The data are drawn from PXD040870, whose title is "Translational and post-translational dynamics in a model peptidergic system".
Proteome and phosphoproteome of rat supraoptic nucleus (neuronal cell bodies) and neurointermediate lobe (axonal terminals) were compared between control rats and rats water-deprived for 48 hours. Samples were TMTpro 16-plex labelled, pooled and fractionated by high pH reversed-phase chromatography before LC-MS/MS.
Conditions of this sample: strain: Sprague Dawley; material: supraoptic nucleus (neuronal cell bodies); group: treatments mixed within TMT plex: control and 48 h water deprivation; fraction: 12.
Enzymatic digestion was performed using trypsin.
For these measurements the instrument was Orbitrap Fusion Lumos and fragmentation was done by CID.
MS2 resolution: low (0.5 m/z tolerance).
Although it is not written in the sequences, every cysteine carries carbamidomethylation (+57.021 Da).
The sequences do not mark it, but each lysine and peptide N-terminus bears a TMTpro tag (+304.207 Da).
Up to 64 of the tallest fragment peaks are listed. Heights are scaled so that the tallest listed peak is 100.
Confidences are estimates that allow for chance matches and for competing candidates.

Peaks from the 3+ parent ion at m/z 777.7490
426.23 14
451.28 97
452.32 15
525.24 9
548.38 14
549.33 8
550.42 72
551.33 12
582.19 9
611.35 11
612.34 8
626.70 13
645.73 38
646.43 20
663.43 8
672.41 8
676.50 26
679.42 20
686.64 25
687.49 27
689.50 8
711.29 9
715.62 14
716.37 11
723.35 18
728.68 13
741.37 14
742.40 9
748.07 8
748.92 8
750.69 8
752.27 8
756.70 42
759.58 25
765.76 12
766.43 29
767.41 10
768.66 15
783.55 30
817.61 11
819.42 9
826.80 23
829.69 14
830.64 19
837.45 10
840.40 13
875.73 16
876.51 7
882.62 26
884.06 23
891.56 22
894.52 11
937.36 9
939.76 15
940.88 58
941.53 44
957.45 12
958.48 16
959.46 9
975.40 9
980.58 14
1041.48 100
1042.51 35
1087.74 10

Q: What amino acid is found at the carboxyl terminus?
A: K = lysine.

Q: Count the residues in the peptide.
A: 16 residues in total.

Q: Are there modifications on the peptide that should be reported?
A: Negative.

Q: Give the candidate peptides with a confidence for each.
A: MWSQGFPGGVDVSEVK [99%]

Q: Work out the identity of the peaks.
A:
mz,ion
451.28,y1
452.32,y1 isotope
550.42,y2
551.33,y2 isotope
626.70,b9^2
645.73,y10^2
676.50,b10^2
679.42,y3
748.07,y12^2
766.43,y4
767.41,y4 isotope
783.55,b12^2
819.42,b4-18
826.80,b13^2
837.45,b4
891.56,b14^2
940.88,b15^2
980.58,y6
1041.48,b6
1042.51,b6 isotope